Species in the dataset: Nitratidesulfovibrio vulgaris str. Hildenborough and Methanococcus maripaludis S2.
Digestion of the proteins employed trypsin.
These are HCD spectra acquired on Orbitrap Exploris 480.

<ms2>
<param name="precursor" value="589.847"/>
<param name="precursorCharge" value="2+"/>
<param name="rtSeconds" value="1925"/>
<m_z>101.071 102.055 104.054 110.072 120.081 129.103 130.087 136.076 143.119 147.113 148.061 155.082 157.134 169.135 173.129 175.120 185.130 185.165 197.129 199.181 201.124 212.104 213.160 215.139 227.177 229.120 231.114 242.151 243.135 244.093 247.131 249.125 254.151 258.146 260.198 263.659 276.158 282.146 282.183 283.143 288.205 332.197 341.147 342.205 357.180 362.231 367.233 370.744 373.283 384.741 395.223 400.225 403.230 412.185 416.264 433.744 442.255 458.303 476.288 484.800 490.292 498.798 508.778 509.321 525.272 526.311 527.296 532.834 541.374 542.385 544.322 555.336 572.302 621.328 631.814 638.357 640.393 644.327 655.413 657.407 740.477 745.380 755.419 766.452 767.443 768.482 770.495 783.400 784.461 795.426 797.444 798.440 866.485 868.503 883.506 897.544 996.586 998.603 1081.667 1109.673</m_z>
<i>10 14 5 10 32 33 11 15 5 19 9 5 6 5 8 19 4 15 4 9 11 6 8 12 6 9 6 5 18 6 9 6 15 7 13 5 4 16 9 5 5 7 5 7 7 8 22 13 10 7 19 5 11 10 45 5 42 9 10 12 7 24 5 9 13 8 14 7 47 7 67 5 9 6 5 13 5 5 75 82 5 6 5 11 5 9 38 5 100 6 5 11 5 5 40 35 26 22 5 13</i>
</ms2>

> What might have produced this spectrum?
(pyro)-QAVIENPALLK
Confidence: near certain, 99%

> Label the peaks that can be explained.
y1 +K = 147.113 | y2 +L = 260.198 | y3 +L = 373.283 | y5 +PA = 541.374 | y6 +N = 655.413 | y7 +E = 784.461 | y8 +I = 897.544 | b3 +(pyro)-QAV = 282.146 | y1-H2O = 129.103 | y1-NH3 = 130.087 | y7-H2O = 766.452 | y9-NH3++ = 490.292 | a2 = 155.082 | a3 = 254.151 | internal PAL = 282.183 | internal NPA = 283.143 | internal ENP = 341.147 | internal VIE = 342.205 | internal IEN = 357.180 | internal ENPA = 412.185 | immonium Q = 101.071 | immonium E = 102.055